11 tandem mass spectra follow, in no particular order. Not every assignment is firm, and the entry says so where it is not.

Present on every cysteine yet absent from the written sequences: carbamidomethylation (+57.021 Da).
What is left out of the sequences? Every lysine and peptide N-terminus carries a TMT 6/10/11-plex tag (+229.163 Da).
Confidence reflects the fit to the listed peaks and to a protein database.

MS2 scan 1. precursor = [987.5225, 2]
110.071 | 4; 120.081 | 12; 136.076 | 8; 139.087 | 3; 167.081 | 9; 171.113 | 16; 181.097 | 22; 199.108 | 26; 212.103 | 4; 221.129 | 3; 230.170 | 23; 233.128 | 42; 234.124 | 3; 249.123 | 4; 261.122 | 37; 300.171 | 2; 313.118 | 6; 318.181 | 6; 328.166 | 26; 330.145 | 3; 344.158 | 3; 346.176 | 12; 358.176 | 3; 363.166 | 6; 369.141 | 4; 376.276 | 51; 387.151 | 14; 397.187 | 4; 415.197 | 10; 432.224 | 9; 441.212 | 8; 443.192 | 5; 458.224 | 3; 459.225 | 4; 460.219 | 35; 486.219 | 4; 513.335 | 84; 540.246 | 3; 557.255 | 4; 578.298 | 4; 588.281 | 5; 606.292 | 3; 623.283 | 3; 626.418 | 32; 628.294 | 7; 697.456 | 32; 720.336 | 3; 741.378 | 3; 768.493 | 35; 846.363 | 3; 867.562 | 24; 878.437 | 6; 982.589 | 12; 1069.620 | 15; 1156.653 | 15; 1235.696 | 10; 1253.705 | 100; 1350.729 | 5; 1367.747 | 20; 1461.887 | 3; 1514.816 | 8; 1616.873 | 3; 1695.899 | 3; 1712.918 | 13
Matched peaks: nothing assigned
Ranked matches: unidentified

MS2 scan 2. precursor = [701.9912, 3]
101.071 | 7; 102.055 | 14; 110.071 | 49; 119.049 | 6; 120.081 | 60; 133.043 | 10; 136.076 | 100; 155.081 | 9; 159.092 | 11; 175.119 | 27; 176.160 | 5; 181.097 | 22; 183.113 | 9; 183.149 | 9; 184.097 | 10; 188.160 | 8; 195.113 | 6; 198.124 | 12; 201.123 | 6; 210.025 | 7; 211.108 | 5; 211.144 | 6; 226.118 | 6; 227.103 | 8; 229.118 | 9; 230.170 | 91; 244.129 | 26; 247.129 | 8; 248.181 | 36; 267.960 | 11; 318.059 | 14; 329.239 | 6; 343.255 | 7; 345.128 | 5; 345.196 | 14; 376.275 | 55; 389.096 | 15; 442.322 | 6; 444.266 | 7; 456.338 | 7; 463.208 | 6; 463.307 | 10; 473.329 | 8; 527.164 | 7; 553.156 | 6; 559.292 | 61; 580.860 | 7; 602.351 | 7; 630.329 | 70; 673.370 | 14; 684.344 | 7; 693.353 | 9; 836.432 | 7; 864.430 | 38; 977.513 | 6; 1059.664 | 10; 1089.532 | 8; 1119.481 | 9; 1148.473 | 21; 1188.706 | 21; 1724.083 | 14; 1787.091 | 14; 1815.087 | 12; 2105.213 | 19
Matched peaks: nothing assigned
Ranked matches: none found

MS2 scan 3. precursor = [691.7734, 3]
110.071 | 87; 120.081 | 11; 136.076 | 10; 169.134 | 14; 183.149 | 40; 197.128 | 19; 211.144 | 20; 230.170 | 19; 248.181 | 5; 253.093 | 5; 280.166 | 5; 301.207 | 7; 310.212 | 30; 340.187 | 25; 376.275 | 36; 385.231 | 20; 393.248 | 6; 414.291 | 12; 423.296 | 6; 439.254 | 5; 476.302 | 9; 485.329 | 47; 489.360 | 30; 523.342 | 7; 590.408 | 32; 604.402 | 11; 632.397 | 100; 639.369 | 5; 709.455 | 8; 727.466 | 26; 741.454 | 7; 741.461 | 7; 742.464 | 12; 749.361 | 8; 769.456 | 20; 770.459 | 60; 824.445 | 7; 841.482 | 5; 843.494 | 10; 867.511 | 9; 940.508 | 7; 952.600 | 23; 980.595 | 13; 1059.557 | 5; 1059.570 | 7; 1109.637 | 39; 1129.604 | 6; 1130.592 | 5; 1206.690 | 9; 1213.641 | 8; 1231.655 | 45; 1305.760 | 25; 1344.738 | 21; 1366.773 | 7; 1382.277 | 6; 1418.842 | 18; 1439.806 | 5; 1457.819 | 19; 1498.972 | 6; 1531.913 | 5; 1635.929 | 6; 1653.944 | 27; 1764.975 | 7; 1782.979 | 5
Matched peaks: nothing assigned
Ranked matches: unassigned

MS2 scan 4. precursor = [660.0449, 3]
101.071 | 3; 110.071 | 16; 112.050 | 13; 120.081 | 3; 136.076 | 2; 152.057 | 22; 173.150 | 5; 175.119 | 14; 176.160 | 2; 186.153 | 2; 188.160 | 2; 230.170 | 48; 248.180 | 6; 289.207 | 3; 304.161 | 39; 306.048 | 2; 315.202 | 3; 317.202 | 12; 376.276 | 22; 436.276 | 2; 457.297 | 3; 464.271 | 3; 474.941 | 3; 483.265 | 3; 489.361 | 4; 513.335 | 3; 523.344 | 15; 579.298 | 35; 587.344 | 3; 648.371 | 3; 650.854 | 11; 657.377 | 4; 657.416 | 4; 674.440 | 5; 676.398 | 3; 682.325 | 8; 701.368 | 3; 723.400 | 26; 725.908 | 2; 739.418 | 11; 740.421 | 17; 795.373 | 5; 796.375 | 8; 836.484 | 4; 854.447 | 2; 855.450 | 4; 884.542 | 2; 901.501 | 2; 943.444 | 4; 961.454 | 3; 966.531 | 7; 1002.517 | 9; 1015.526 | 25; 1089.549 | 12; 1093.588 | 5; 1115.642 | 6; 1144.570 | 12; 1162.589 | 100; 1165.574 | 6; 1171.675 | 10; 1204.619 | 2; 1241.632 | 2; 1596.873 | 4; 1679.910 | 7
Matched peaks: nothing assigned
Ranked matches: no reliable match

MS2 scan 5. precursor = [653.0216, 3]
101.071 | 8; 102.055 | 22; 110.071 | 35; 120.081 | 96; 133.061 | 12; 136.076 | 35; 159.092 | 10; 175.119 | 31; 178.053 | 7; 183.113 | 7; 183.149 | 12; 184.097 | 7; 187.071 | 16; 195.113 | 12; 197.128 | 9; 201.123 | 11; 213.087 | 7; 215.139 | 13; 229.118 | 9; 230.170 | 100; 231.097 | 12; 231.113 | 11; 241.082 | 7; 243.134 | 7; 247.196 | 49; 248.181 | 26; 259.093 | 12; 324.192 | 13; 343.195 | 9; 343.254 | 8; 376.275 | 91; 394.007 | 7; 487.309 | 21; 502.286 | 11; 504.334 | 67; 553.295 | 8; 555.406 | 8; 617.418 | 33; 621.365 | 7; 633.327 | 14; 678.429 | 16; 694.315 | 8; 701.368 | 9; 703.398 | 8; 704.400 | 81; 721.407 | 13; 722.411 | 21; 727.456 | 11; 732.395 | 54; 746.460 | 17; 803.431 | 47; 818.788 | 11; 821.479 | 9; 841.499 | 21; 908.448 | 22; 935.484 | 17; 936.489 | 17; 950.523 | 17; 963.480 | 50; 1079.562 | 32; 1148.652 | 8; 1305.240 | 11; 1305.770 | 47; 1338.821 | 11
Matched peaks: nothing assigned
Ranked matches: unassigned

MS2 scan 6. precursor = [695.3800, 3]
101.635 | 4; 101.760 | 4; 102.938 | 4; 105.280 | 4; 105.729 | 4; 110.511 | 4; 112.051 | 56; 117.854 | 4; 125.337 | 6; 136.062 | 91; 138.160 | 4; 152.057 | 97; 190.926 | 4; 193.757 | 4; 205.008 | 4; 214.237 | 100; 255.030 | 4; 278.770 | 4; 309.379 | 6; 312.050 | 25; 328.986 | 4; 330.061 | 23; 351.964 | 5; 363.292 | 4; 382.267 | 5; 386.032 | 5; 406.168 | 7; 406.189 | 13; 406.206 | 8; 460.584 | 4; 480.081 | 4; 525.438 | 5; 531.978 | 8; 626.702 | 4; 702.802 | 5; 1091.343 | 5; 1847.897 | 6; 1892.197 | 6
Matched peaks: 406.206: y4
Ranked matches:
1. QKVTLM(ox)LM(ox)DQGSSR (0.60)

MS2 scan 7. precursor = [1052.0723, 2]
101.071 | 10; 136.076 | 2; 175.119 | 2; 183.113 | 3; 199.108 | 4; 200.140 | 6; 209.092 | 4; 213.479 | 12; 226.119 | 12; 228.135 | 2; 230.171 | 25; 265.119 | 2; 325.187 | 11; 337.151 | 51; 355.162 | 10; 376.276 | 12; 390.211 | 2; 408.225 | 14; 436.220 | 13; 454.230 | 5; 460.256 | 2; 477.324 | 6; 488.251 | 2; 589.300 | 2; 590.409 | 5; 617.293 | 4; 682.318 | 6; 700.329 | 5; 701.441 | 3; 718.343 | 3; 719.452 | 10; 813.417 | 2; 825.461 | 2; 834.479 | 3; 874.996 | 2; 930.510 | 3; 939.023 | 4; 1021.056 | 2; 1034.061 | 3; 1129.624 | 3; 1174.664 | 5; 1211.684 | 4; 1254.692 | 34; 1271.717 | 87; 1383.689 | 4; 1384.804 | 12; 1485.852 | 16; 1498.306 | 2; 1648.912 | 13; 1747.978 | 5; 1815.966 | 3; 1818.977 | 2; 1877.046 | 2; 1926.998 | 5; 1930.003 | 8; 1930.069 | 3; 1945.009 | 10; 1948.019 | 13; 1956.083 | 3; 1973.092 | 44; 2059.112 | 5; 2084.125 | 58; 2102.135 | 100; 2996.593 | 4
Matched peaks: nothing assigned
Ranked matches: none found

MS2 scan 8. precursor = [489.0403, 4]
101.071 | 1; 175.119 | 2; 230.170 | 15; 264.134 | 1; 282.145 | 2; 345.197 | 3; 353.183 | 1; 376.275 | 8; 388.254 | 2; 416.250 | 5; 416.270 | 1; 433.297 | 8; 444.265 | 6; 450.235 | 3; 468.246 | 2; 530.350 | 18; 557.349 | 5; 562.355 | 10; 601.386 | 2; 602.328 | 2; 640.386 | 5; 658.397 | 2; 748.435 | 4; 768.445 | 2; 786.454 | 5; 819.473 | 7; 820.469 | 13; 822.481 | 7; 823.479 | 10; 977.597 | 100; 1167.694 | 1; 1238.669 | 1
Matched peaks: nothing assigned
Ranked matches: unassigned

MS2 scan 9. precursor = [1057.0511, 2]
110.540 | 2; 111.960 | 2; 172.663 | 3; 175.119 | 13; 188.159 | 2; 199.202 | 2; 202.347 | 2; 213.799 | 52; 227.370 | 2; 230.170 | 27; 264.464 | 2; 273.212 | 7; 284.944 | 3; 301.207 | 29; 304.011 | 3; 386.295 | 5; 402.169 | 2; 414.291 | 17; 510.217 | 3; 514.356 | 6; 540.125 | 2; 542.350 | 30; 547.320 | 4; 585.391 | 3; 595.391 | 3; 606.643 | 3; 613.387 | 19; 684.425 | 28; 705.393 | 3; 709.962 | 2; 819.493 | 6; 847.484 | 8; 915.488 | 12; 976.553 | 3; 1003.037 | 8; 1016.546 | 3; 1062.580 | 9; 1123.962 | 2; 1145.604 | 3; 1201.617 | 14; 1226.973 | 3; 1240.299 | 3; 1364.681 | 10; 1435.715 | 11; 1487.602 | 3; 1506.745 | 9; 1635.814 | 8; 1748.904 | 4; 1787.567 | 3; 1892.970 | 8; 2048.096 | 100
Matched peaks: nothing assigned
Ranked matches: no confident match

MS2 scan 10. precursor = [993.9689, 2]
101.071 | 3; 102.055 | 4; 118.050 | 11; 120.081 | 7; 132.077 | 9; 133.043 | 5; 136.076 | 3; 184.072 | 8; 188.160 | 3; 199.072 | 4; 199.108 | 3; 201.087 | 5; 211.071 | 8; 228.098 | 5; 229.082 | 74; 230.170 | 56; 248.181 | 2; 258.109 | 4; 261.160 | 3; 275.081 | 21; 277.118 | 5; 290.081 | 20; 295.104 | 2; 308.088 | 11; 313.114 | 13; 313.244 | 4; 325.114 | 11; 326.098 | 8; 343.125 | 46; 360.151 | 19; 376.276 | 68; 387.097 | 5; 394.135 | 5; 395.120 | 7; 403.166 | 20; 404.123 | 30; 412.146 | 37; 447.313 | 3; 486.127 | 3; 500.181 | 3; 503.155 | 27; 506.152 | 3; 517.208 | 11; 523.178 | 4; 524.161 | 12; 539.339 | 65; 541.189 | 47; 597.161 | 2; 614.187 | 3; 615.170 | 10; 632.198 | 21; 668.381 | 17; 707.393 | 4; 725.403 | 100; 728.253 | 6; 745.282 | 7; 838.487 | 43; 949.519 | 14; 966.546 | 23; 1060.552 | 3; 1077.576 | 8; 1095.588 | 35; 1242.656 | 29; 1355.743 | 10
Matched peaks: nothing assigned
Ranked matches: no peptide assigned

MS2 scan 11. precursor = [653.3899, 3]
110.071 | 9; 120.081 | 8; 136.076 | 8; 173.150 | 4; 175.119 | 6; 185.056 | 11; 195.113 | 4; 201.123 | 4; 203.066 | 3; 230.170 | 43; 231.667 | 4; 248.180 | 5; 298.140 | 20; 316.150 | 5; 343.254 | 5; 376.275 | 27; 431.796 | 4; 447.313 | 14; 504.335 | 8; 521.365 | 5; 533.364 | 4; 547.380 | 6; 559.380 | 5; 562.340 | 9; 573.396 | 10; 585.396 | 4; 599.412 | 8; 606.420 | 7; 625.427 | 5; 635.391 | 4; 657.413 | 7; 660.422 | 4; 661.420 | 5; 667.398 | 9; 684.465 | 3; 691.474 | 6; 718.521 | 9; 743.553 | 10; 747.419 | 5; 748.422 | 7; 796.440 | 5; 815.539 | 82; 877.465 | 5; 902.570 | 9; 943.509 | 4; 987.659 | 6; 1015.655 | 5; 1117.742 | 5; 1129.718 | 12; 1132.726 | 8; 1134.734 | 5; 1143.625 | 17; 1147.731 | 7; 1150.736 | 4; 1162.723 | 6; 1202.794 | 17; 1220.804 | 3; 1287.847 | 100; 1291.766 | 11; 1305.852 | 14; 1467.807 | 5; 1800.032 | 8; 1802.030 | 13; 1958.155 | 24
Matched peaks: nothing assigned
Ranked matches: unassigned

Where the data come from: The origin of the sample is Homo sapiens. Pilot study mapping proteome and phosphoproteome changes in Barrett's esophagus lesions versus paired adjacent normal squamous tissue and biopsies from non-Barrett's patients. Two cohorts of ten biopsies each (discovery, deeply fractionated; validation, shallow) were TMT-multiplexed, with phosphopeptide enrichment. The protease here was trypsin. Run on Q Exactive HF-X. Peaks come from MaxQuant's processed lists, in which most multiply charged fragments are given as 1+.